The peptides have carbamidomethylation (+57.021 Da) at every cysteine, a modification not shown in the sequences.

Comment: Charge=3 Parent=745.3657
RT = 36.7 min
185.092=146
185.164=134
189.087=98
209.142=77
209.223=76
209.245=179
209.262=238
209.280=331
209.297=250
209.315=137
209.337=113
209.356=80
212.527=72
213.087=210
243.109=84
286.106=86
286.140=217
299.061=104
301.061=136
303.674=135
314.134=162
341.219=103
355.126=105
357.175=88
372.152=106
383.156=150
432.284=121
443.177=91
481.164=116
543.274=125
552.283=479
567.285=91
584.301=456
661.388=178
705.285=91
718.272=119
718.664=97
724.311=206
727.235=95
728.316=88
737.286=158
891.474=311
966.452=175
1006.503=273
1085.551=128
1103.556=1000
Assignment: IVQNEPSESFPDTETQTLAK
ID confidence: 0.90
Formula: C96H152N24O37
Precursor error: +0.1 ppm
Explained intensity: 55%
Cleavages seen: 7 of 19
Protein: Phospholipase D Y (pldY, Q54K50)
Species: Dictyostelium discoideum
Measured neutral mass: 2233.075 Da
Stretches of unproven order: I1-Q3, N4-E5, P6-F10, T13-E14, T15-Q16, T17-K20
Labelled peaks: y10 1103.556 | y10(2+) 552.283 | b5 584.301 | y8 891.474 | y9 1006.503 | internal PD 213.087 | y6 661.388 | b9-H2O 966.452 | internal EPS 314.134 | internal PS 185.092 | a2 185.164 | y10-H2O 1085.551 | y10-H2O(2+) 543.274 | y4 432.284 | internal QNE 372.152 | b3 341.219 | internal EPSE 443.177 | b5-NH3 567.285 | internal QN 243.109

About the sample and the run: Sample from Dictyostelium discoideum. Sample details: material: culture supernatant (secretome); treatment: starvation; time: 6 h; medium: phosphate buffer-sorbitol with 100 µM CaCl2. enzyme=trypsin. Acquired on Q Exactive.